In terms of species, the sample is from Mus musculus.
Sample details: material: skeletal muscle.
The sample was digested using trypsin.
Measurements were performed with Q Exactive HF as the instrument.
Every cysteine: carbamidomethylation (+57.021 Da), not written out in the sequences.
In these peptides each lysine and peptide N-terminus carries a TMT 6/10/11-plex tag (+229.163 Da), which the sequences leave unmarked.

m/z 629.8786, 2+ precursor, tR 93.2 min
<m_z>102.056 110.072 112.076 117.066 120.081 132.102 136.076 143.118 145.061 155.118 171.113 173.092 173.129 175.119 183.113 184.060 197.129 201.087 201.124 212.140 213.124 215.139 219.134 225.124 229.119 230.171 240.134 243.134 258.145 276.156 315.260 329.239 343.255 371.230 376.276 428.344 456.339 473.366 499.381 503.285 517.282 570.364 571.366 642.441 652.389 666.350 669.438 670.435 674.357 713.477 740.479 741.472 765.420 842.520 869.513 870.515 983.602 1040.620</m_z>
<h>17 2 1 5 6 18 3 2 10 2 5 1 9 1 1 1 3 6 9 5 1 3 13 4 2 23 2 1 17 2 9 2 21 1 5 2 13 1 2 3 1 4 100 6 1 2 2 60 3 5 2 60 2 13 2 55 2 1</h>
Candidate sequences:
1) LLDVAELGSL, very strong
Chemical formula: C54[13C]4H100N11[15N]O18
Share of listed intensity explained: 87%
Protein: Leucine-rich HEV glycoprotein (Lrg1, Q91XL1)
Location: 333-342
Protein's organism: Mus musculus
Assigned peaks:
| m/z | ion |
|---|---|
| 571.366 | b3 |
| 670.435 | b4 |
| 741.472 | b5 |
| 870.515 | b6 |
| 230.171 | cleaved tag |
| 343.255 | b1 |
| 132.102 | y1 |
| 102.056 | imm E |
| 258.145 | y3-H2O |
| 219.134 | y2 |
| 842.520 | a6 |
| 456.339 | b2 |
| 145.061 | GS internal |
| 201.124 | y2-H2O |
| 315.260 | a1 |
| 201.087 | AE internal |
| 642.441 | a4 |
| 713.477 | a5 |
| 171.113 | VA internal |
| 117.066 | GS-CO internal |
| 225.124 | EL-H2O internal |
| 215.139 | EL-CO internal |
| 229.119 | LD internal |
| 428.344 | a2 |
| 983.602 | b7 |
| 276.156 | y3 |
| 143.118 | VA-CO internal |
| 243.134 | EL internal |
| 173.092 | AE-CO internal |
| 1040.620 | b8 |
| 371.230 | y4-H2O |